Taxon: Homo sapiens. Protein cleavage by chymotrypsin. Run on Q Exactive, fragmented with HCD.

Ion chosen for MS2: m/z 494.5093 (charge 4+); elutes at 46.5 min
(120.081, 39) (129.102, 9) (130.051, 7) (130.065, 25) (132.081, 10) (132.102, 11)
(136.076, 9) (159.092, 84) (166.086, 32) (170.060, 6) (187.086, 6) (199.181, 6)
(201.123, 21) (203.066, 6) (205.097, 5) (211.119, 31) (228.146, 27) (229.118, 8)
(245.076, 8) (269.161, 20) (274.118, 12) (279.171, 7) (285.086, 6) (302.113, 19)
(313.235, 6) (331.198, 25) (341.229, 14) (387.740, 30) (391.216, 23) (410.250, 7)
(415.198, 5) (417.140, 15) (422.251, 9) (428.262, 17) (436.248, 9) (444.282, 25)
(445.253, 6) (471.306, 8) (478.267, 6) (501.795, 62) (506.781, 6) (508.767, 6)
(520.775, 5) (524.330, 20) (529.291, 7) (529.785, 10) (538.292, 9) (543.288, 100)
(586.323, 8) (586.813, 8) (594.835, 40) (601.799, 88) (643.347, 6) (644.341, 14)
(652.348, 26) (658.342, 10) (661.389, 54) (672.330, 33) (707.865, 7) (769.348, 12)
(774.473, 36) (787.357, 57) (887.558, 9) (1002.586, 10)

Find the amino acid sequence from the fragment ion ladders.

The 4+ precursor ion, m/z 494.5093, has neutral mass 1974.008 Da.

With water plus a proton (19.018) as the starting point, the y ladder from the C-terminus reads:
y1 132.102: +113.084 = L/I
y2 269.161: +137.059 = H
y4 524.330: +255.169 = a gap that may be R + V (this step gives no order)
y5 661.389: +137.059 = H
y6 774.473: +113.084 = L/I
y7 887.558: +113.085 = L/I
y8 1002.586: +115.028 = D
Subtract the last y ion from the whole peptide (MH+): 972.43 = a gap of unknown composition

From a start of one proton (1.007), the b ions read from the N-terminal end:
b2 228.146: +227.139 = a gap that may be A + R, or L/I + N, or Q + V (this step gives no order)
b3 341.229: +113.083 = L/I
b4 428.262: +87.033 = S
b5 543.288: +115.026 = D
b6 672.330: +129.042 = E
b7 787.357: +115.027 = D

Given the precursor mass, the b ion at 787.357 and the y ion at 1002.586 break bonds that are 186.08 apart: W

Together the steps give [gap 227.139]LSDEDWDLLH[gap 255.169]HL, with each open stretch written as its mass. L is written for L/I.

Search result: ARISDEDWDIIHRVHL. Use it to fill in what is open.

AR weighs 227.138, for the gap of 227.139.
RV weighs 255.170, for the gap of 255.169.
The peptide's calculated mass is 1974.007 Da.

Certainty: 99%
Assigned peaks: b5 = 543.288, immonium W = 159.092, y8^2 = 501.795, b7 = 787.357, y5 = 661.389, y9^2 = 594.835, y6 = 774.473, b6 = 672.330, b2-NH3 = 211.119, y6^2 = 387.740, b2 = 228.146, y10^2 = 652.348, y7^2 = 444.282, y5^2 = 331.198, internal-IS = 201.123, y4 = 524.330, y2 = 269.161, internal-DW = 302.113, b4 = 428.262, internal-DWD = 417.140, b3 = 341.229, a6 = 644.341, internal-DW-CO = 274.118, b7-H2O = 769.348, y1 = 132.102, y8 = 1002.586, y7 = 887.558, internal-DI = 229.118, y9-NH3^2 = 586.323, internal-DE = 245.076, b4-H2O = 410.250, y11-H2O^2 = 707.865, y10-H2O^2 = 643.347, internal-SD = 203.066, a3 = 313.235, internal-WDI = 415.198